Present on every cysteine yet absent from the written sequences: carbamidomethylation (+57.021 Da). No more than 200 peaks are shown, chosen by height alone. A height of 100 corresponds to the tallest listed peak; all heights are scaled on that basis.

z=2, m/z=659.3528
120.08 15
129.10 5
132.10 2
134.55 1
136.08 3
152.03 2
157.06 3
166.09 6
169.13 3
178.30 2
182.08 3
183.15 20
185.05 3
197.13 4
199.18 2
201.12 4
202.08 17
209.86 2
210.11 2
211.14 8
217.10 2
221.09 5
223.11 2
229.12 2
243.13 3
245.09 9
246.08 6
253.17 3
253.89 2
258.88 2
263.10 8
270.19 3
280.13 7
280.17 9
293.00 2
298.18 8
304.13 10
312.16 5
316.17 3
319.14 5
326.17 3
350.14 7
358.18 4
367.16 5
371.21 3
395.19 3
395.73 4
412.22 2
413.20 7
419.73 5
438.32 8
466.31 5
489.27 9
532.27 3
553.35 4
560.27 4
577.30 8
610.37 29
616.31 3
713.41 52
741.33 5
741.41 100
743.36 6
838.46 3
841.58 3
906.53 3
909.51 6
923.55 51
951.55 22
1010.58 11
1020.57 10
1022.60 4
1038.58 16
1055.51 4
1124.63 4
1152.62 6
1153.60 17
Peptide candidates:
* RLPVSGMPISNF, 99%
Calculated mass: 1316.6911 Da | Precursor mass error: -0.0 ppm | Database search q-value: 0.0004 | Protein's organism: Caenorhabditis elegans | Neutral mass: 1316.691 Da | Termini: one end was not made by the enzyme | Stretches of unproven order: R1-L2, P3-V4
Fragment annotation:
ion	m/z
F immonium	120.08
y1	166.09
internal PV-28	169.13
internal LP-28	183.15
internal PV	197.13
internal IS	201.12
internal SN	202.08
internal LP	211.14
b2-17	253.17
y2-17	263.10
b2	270.19
y2	280.13
internal PIS-18	280.17
internal PIS	298.18
y3-17	350.14
y3	367.16
b7(2+)	371.21
internal PISN	412.22
b8(2+)	419.73
a4	438.32
b4	466.31
b5	553.35
y5-17	560.27
y5	577.30
b6	610.37
a7	713.41
b7	741.41
b8	838.46
a9	923.55
b9	951.55
a10	1010.58
b10-18	1020.57
b10	1038.58
a11	1124.63
b11	1152.62

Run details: The sample comes from Caenorhabditis elegans. The study asks whether the disordered C-terminal domain of the synaptonemal complex protein SYP-4 carries phosphorylation sites that regulate meiotic crossovers in C. elegans. HA-tagged SYP-4 was immunoprecipitated from meiotic nuclei of synchronised young adults (three biological replicates; two trypsin-digested, one chymotrypsin-digested) and analysed for phosphosites. There are no treatment or genotype comparisons. Recorded for this sample: strain: syp-4::ha(ie29); gfp::cosa-1(meIs8); genotype: HA-tagged SYP-4, GFP-tagged COSA-1; material: meiotic nuclei from germline; time: young adult (48 hours after L1); medium: peptone-enriched nematode growth medium with E. coli OP50; treatment: bait: anti-HA antibody (SYP-4::HA); extract: anti-HA immunoprecipitation, in-gel digestion. Digestion was done with chymotrypsin.